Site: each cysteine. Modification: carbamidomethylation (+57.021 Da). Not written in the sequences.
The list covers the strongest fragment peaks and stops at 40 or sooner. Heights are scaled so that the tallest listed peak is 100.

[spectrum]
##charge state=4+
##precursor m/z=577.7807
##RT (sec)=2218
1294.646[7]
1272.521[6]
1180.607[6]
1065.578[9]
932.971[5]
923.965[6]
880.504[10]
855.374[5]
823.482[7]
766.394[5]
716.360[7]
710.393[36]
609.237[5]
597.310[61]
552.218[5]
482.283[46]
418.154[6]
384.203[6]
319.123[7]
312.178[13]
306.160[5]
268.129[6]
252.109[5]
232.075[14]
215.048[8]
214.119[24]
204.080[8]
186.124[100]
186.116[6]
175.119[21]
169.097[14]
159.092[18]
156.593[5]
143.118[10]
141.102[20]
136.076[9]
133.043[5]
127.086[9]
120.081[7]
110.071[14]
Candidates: {"NVACWFVHNN[Deamidated]GQGLIDGIHR": "highly likely, 95%"}
PTMs: deamidation on N10 | Molecular formula: C101H150N32O29S | Mass error: -1.3 ppm | Backbone bonds with an ion: 12 of 19 | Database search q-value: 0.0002
Peaks accounted for:
110.071: imm H
120.081: imm F
133.043: imm C(cam)
156.593: y2^2
159.092: imm W
175.119: y1
186.124: a2
204.080: AC-28 internal
214.119: b2
232.075: AC internal
252.109: HN internal
268.129: b3-17
312.178: y2
384.203: FVH internal
418.154: ACW internal
482.283: y4
597.310: y5
710.393: y6
716.360: y13^2
823.482: y7
880.504: y8
1065.578: y10
1180.607: y11
1294.646: y12

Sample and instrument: The proteins were cleaved with trypsin. Run on Q Exactive.